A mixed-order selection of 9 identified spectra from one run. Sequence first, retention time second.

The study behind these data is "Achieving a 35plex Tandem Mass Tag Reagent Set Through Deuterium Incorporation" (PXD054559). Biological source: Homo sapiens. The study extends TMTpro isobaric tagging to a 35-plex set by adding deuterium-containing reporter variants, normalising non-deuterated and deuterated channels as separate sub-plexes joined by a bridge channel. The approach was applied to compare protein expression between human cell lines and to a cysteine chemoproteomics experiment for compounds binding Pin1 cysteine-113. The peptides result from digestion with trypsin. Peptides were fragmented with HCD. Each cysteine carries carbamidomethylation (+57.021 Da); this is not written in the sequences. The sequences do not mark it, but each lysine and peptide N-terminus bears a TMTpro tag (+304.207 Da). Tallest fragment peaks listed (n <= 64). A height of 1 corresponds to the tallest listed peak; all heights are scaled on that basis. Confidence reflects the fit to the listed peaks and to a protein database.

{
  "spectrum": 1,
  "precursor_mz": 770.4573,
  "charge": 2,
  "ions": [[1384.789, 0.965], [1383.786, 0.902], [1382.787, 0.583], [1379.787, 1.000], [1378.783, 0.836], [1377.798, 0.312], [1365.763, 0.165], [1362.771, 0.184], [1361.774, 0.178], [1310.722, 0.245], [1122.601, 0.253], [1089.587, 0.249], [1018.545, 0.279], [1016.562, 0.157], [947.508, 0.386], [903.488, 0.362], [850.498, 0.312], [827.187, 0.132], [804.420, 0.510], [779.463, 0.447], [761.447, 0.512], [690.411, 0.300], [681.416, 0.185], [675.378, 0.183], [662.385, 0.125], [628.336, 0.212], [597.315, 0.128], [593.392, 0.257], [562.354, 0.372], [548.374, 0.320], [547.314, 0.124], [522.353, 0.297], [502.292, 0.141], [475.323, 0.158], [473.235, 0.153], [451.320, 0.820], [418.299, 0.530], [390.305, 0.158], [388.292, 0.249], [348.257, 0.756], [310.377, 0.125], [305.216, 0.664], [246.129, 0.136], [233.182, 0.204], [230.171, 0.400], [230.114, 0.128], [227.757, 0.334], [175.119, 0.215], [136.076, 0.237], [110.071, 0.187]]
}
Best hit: LGSQAGEAAK, strong, 90%
Explained peaks: 305.216: cleaved tag, 390.305: a1, 418.299: b1, 451.320: y1, 475.323: b2, 522.353: y2, 562.354: b3, 593.392: y3, 690.411: b4, 761.447: b5, 779.463: y5, 850.498: y6, 947.508: b7, 1018.545: b8, 1089.587: b9, 1122.601: y9
Recorded at 23.7 min

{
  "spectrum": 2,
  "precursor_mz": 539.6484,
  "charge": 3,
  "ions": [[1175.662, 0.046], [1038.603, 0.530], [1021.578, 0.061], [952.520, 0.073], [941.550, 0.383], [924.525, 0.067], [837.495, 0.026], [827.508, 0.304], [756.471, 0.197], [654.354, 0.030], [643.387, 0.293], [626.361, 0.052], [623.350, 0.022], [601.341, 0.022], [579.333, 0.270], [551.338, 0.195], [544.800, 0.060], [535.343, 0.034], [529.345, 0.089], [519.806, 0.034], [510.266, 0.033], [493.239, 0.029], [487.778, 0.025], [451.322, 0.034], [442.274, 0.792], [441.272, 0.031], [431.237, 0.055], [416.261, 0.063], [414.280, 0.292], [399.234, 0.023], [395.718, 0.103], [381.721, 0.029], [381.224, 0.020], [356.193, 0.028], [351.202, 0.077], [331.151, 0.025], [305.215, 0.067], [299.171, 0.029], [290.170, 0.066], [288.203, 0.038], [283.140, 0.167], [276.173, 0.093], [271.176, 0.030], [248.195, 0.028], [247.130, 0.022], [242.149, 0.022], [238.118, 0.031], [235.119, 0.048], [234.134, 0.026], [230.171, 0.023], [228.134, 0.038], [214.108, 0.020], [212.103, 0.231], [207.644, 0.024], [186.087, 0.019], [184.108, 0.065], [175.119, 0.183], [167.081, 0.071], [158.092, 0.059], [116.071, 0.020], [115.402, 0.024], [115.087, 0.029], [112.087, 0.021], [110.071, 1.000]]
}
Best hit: HHPNALNLQLR, very strong, 99%
Explained peaks: 110.071: immonium H, 112.087: immonium R-NH3, 158.092: y1-NH3, 175.119: y1, 184.108: int(PN-CO), 186.087: int(NA), 212.103: int(PN), 228.134: int(LN), 235.119: int(HP), 242.149: int(LQ), 271.176: y2-NH3, 283.140: int(PNA), 288.203: y2, 290.170: b2^2+, 299.171: int(NAL), 305.215: cleaved tag, 356.193: int(NLQ), 395.718: b4^2+, 399.234: y3-NH3, 414.280: a1, 416.261: y3, 431.237: b5^2+, 442.274: b1, 487.778: b6^2+, 510.266: int(PNALN), 519.806: y9^2+, 529.345: y4, 544.800: b7^2+, 551.338: a2, 579.333: b2, 601.341: b8^2+, 623.350: int(PNALNL), 626.361: y5-NH3, 643.387: y5, 756.471: y6, 827.508: y7, 924.525: y8-NH3, 941.550: y8, 1021.578: y9-NH3, 1038.603: y9, 1175.662: y10
Recorded at 25.4 min

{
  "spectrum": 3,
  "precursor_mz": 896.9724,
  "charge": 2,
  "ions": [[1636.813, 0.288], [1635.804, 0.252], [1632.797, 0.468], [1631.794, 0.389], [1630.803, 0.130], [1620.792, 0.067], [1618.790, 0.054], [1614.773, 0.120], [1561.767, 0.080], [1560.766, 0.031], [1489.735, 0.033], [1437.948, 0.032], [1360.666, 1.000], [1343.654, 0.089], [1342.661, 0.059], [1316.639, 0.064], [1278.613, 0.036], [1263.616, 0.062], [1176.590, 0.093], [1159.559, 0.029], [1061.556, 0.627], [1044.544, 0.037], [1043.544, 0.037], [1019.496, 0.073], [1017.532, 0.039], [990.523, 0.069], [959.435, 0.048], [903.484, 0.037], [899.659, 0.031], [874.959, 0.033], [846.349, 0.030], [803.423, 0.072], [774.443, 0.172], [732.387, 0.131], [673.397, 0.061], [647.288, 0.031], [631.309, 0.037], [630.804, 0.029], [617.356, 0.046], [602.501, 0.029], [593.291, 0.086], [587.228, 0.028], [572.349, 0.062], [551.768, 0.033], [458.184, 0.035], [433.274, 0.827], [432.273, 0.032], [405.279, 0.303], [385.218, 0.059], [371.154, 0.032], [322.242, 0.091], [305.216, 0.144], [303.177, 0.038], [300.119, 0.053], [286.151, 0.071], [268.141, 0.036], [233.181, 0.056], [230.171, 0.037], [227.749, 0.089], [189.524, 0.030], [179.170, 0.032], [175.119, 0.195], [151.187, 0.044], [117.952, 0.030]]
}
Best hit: QPSDASETTGLVQR, very strong, 99%
Explained peaks: 175.119: y1, 286.151: y2-NH3, 300.119: int(PSD), 303.177: y2, 305.216: cleaved tag, 371.154: int(PSDA), 385.218: y3-NH3, 405.279: a1, 433.274: b1, 458.184: int(PSDAS), 572.349: y5, 587.228: int(PSDASE), 617.356: b3, 673.397: y6, 732.387: b4, 774.443: y7, 803.423: b5, 903.484: y8, 990.523: y9, 1019.496: b7, 1043.544: y10-H2O, 1044.544: y10-NH3, 1061.556: y10, 1159.559: y11-NH3, 1176.590: y11, 1263.616: y12, 1278.613: b10, 1342.661: y13-H2O, 1343.654: y13-NH3, 1360.666: y13
Recorded at 21.5 min

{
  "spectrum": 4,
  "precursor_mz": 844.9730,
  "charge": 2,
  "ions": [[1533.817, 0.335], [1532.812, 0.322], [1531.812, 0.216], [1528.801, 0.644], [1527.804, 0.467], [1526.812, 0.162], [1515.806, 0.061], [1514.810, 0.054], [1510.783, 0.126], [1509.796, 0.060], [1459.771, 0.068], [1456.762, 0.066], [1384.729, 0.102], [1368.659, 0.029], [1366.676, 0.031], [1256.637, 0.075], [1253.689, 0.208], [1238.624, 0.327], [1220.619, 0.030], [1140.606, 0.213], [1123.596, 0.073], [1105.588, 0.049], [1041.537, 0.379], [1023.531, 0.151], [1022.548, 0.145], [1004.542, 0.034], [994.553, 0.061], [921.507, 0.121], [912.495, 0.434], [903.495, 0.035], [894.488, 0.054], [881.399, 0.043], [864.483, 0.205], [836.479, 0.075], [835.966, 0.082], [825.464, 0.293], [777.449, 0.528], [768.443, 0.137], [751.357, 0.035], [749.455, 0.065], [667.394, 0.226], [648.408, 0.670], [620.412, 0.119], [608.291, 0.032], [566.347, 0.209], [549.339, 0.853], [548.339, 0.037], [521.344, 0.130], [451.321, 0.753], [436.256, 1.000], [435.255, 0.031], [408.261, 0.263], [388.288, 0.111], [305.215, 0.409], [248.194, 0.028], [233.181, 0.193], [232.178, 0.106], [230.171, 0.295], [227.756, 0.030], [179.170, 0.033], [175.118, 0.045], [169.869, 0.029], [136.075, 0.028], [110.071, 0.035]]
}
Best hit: MLVESGTTDK, very strong, 99%
Explained peaks: 305.215: cleaved tag, 408.261: a1, 436.256: b1, 451.321: y1, 521.344: a2, 548.339: y2-H2O, 549.339: b2, 566.347: y2, 620.412: a3, 648.408: b3, 667.394: y3, 749.455: a4, 768.443: y4, 777.449: b4, 825.464: y5, 835.966: precursor-H2O^2+, 864.483: b5, 894.488: y6-H2O, 903.495: b6-H2O, 912.495: y6, 921.507: b6, 994.553: a7, 1004.542: b7-H2O, 1022.548: b7, 1023.531: y7-H2O, 1041.537: y7, 1105.588: b8-H2O, 1123.596: b8, 1140.606: y8, 1220.619: b9-H2O, 1238.624: b9, 1253.689: y9
Recorded at 39.4 min

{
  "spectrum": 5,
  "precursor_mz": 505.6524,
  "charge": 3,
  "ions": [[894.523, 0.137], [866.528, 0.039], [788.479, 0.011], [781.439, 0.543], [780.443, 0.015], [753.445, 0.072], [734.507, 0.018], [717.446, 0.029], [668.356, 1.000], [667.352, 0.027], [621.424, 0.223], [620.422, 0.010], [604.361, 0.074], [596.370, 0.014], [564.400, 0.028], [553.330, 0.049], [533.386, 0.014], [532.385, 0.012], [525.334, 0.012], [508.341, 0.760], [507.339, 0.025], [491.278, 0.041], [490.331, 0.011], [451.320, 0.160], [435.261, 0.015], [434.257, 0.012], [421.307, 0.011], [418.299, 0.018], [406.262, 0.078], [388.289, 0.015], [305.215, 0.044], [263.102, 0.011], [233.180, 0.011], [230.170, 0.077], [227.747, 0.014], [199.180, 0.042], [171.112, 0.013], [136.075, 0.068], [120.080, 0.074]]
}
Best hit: TFDLLIGK, very strong, 99%
Explained peaks: 120.080: immonium F, 171.112: int(IG), 263.102: int(FD), 305.215: cleaved tag, 406.262: b1, 451.320: y1, 490.331: y2-H2O, 508.341: y2, 525.334: a2, 553.330: b2, 621.424: y3, 668.356: b3, 734.507: y4, 753.445: a4, 781.439: b4, 866.528: a5, 894.523: b5
Recorded at 83.5 min

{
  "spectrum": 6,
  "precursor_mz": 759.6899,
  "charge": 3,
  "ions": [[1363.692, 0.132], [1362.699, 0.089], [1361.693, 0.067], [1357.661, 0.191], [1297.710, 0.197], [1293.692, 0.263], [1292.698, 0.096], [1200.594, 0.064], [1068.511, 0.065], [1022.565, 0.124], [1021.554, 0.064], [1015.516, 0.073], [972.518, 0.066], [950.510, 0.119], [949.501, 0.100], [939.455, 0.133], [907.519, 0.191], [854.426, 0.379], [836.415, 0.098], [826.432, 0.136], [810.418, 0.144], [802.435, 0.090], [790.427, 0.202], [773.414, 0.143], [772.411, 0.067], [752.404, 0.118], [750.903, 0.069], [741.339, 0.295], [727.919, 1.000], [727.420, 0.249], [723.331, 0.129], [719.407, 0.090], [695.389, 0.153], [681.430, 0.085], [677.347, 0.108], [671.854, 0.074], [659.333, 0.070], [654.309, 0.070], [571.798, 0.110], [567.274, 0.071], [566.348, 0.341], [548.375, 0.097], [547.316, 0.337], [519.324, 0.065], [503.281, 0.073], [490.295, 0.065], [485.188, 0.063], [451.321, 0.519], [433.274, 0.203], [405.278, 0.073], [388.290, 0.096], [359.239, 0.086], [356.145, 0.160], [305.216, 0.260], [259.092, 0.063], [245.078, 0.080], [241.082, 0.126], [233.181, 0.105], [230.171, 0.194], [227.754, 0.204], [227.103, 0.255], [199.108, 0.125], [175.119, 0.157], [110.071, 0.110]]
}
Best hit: M(ox)DSSLPEEEEDEDK, very strong, 99%
Explained peaks: 305.216: cleaved tag, 356.145: int(PEE), 451.321: y1, 485.188: int(PEEE), 503.281: b2-CH4SO, 566.348: y2, 567.274: b2, 654.309: b3, 677.347: b4-CH4SO, 695.389: y3, 723.331: b4-H2O, 741.339: b4, 790.427: b5-CH4SO, 810.418: y4, 826.432: a5, 836.415: b5-H2O, 854.426: b5, 939.455: y5, 1068.511: y6
Recorded at 26.0 min

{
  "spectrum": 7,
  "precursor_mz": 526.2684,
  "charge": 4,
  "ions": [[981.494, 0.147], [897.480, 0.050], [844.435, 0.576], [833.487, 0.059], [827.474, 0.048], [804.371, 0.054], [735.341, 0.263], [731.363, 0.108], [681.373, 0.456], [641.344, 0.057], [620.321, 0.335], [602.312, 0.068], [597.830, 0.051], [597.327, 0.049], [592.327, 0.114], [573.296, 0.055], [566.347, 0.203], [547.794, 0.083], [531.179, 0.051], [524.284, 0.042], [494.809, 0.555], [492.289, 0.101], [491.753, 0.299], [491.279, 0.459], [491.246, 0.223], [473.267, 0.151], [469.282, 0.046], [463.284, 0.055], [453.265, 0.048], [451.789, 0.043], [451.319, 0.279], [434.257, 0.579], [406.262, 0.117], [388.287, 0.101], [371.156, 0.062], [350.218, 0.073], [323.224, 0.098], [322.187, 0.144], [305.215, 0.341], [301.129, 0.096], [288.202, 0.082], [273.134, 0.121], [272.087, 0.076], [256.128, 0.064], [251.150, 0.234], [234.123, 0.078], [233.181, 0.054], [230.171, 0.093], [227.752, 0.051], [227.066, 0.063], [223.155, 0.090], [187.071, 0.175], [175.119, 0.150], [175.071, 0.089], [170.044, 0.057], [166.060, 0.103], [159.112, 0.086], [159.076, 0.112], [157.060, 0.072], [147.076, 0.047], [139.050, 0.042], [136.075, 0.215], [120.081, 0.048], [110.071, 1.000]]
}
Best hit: EGEDSSVIHYDDK, very strong, 99%
Explained peaks: 110.071: immonium H, 136.075: immonium Y, 147.076: int(SS-CO), 157.060: int(SS-H2O), 159.076: int(GE-CO), 175.071: int(SS), 187.071: int(GE), 223.155: int(IH-CO), 251.150: int(IH), 273.134: int(HY-CO), 301.129: int(HY), 305.215: cleaved tag, 350.218: int(VIH), 406.262: a1, 434.257: b1, 451.319: y1, 463.284: a2, 473.267: b2-H2O, 491.246: y5^2+, 491.279: b2, 531.179: int(HYDD), 547.794: y6^2+, 566.347: y2, 592.327: a3, 597.327: y7^2+, 597.830: y7^2+ iso1, 602.312: b3-H2O, 620.321: b3, 681.373: y3, 735.341: b4, 804.371: b5-H2O, 844.435: y4, 981.494: y5
Recorded at 28.4 min

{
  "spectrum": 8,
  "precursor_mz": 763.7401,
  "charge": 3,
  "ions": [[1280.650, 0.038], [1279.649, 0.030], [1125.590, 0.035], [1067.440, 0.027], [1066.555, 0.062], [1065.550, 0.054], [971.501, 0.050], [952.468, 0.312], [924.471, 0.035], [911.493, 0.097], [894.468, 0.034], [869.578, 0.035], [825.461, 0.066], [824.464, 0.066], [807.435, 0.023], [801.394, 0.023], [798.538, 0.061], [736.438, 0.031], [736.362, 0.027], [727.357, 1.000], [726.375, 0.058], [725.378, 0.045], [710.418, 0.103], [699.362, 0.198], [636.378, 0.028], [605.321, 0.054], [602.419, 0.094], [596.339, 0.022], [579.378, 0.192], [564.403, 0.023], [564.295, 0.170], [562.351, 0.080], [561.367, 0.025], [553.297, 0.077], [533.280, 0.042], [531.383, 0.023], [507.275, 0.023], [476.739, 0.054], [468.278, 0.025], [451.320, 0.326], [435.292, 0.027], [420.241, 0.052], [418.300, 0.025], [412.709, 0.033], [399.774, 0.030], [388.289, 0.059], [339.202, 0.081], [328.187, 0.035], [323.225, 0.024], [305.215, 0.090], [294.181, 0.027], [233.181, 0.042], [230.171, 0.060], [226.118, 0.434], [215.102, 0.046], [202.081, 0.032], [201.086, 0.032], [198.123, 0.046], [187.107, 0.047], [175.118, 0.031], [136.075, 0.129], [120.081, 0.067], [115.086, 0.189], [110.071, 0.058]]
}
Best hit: DSGYPQIVDVSNMQK, very strong, 99%
Explained peaks: 136.075: immonium Y, 187.107: int(VS), 198.123: int(PQ-CO), 202.081: int(SN), 215.102: int(VD), 226.118: int(PQ), 305.215: cleaved tag, 328.187: int(IVD), 339.202: int(PQI), 420.241: b1, 451.320: y1, 507.275: b2, 553.297: int(PQIVD), 561.367: y2-H2O, 562.351: y2-NH3, 564.295: b3, 579.378: y2, 699.362: a4, 710.418: y3, 727.357: b4, 807.435: y4-NH3, 824.464: y4, 825.461: y4 iso1, 894.468: y5-NH3, 911.493: y5, 924.471: a6, 952.468: b6, 1065.550: b7, 1066.555: b7 iso1, 1125.590: y7, 1279.649: b9, 1280.650: b9 iso1
Recorded at 60.2 min

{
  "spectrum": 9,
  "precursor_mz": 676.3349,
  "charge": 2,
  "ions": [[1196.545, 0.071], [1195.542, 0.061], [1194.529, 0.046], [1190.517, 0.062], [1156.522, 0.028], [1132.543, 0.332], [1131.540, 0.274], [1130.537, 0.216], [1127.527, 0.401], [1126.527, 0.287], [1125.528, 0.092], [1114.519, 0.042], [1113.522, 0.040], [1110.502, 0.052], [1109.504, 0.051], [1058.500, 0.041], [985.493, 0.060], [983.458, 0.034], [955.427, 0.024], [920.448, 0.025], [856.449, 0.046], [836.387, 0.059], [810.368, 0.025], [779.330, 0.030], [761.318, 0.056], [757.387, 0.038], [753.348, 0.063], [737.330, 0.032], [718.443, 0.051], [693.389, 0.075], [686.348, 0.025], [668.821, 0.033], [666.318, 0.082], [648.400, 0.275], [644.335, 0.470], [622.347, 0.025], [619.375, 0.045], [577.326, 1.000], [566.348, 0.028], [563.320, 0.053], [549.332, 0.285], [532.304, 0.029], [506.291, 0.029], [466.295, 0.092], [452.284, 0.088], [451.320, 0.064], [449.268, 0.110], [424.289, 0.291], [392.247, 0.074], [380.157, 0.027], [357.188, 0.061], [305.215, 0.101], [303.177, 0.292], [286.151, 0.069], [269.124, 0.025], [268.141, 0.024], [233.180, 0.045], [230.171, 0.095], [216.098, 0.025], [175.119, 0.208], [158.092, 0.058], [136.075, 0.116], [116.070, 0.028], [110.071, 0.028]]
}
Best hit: FM(ox)SAYEQR, very strong, 99%
Explained peaks: 136.075: immonium Y, 158.092: y1-NH3, 175.119: y1, 286.151: y2-NH3, 303.177: y2, 305.215: cleaved tag, 424.289: a1, 452.284: b1, 622.347: b3-CH4SO, 644.335: precursor-CH4SO^2+, 666.318: y5, 686.348: b3, 693.389: b4-CH4SO, 753.348: y6, 757.387: b4, 836.387: y7-CH4SO, 856.449: b5-CH4SO, 920.448: b5, 985.493: b6-CH4SO
Recorded at 35.0 min